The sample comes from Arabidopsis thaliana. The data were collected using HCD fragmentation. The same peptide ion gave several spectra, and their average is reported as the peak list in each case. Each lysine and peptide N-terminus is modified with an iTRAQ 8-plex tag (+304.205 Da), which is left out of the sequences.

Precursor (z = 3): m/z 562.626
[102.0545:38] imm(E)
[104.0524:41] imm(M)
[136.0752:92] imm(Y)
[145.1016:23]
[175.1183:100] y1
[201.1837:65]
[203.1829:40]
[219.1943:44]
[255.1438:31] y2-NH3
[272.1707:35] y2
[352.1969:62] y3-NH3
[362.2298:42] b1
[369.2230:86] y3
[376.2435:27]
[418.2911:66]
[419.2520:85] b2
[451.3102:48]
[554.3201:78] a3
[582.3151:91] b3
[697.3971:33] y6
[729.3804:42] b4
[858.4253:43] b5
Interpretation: GGYFEMTNLPPR - 50%; GGYFEMTNIPPR - 50%